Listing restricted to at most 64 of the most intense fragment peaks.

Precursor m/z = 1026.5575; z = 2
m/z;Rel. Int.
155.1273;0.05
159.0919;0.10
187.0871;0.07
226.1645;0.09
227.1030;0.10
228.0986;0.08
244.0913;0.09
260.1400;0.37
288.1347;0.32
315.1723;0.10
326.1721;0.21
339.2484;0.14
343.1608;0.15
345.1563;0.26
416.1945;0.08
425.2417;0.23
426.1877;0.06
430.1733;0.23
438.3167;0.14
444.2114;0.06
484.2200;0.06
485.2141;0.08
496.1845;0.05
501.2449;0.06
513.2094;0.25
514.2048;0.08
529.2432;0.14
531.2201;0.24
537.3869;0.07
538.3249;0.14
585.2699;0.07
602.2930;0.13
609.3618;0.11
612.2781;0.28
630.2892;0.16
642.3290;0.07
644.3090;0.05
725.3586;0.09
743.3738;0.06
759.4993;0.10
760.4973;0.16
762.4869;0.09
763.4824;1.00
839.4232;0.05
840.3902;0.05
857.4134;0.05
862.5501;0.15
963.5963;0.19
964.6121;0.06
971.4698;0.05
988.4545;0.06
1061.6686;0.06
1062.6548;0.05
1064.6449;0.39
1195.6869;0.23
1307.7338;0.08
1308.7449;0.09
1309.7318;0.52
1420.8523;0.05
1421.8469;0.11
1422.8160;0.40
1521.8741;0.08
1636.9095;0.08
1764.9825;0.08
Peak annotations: [(763.48, "y7"), (1309.73, "y12"), (1422.82, "y13"), (1064.64, "y10"), (260.14, "a2"), (288.13, "b2"), (612.28, "b6-18"), (345.16, "b3"), (513.21, "b5-18"), (531.22, "b5"), (1195.69, "y11"), (430.17, "int WGAD"), (425.24, "int VPEV"), (326.17, "int VPE"), (963.60, "y9"), (630.29, "b6"), (862.55, "y8"), (343.16, "int GADV"), (438.32, "y4"), (339.25, "y3"), (538.32, "int PEVVL"), (602.29, "a6"), (609.36, "int PEVVLA"), (227.10, "int PE"), (159.09, "immonium W"), (244.09, "int GAD"), (725.36, "b7-18"), (226.16, "y2"), (1764.98, "y17"), (1521.87, "y14"), (1636.91, "y15"), (416.19, "b4"), (537.39, "y5"), (743.37, "b7"), (988.45, "b9"), (155.13, "y1"), (840.39, "b8-17"), (857.41, "b8")]
First choice: TWGADVINMTTVPEVVLAK[+8.0142]
Confidence: 0.99
Next best: n/a
Error: +7.4 ppm; Protein: S-methyl-5'-thioadenosine phosphorylase (MTAP, Q13126); Residues: 188-206; Order not shown by the fragments: T1-W2, P13-E14

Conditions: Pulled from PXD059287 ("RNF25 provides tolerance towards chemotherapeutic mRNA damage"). The specimen is from Homo sapiens. Sample conditions: strain: HAP1; material: cells; dose: 5 µM; time: 4 hours; extract: diGly (ubiquitin remnant) peptide enrichment. Enzyme used for proteolysis: trypsin. The measurements used Q Exactive Plus as the mass spectrometer and HCD for fragmentation.